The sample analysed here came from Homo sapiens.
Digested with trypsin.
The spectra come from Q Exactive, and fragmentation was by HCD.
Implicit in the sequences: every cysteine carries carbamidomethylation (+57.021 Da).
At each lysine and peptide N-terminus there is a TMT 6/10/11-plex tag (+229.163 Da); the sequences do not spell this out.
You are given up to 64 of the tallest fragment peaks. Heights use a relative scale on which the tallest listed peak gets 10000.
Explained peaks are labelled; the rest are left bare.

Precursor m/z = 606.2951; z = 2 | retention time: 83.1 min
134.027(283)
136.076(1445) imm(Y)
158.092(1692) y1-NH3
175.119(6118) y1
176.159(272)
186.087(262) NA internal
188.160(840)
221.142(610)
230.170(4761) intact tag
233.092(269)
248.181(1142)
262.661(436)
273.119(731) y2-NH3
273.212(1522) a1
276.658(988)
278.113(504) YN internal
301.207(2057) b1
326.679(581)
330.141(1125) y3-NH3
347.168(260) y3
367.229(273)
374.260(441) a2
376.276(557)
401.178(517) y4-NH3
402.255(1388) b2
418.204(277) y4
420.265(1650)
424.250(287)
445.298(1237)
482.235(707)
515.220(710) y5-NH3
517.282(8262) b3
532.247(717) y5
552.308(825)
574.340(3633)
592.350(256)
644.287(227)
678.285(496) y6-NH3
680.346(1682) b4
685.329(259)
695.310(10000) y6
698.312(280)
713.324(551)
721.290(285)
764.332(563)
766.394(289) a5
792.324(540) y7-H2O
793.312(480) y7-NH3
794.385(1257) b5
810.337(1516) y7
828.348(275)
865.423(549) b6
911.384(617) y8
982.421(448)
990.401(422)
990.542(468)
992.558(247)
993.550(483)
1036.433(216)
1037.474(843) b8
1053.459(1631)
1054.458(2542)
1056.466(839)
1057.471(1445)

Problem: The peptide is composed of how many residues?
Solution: Peptide length = 9 residues.

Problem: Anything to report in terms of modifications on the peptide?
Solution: Yes, record deamidation on N3.

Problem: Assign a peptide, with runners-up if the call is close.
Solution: ATN(deam)YNAGDR (prob. 0.99)

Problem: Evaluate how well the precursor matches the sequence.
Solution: By calculation the m/z is 606.2963, which means an error of -2.0 ppm.

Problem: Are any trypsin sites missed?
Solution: The peptide contains none.